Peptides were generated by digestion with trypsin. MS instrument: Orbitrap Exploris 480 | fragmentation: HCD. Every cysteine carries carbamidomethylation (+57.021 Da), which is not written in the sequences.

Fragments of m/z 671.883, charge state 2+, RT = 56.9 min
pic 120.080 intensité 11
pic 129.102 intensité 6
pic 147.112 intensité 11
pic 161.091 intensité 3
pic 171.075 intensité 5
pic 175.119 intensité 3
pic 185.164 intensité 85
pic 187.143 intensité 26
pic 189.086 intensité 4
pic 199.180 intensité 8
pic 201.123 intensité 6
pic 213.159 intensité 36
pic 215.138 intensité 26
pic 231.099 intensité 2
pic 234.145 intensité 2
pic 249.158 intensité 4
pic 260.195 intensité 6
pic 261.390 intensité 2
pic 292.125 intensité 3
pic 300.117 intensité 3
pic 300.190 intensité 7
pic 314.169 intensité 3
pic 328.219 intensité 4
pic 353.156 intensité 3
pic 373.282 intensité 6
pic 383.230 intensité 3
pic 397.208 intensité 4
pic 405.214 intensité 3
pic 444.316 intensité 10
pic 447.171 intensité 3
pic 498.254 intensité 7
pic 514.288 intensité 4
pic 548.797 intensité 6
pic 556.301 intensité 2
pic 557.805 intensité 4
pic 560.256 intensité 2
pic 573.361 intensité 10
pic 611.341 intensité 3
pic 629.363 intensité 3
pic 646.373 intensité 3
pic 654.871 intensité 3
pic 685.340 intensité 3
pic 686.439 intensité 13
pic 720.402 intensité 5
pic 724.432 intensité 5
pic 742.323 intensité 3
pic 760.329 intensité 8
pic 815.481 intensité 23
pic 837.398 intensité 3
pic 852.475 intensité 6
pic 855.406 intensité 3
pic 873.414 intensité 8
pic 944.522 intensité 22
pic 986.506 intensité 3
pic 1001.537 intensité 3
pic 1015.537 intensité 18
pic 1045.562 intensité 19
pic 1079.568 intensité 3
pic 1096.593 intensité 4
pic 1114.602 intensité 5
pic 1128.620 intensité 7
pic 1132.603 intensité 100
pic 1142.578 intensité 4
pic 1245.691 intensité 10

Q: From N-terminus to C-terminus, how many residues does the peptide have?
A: The peptide has 11 residues.

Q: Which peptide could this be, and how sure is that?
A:
#1 TLIYQLLTYSK 0.99

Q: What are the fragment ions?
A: y1-H2O = 129.102, y1 = 147.112, a2 = 187.143, b2 = 215.138, y2 = 234.145, b3 = 328.219, y3 = 397.208, y4 = 498.254, y9-NH3^2 = 556.301, y5 = 611.341, y6 = 724.432, y7 = 852.475, y8 = 1015.537, y9 = 1128.620

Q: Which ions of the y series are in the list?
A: y1, y2, y3, y4, y5, y6, y7, y8 and y9.

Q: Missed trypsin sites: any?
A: Missed sites: 0.

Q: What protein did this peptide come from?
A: Bromodomain adjacent to zinc finger domain protein 1A (athp-2, Q9N5L9), residues 655 to 665.

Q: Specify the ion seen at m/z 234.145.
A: The peak at m/z 234.145 comes from y2, that is, the last 2 residues (SK), charge 1+.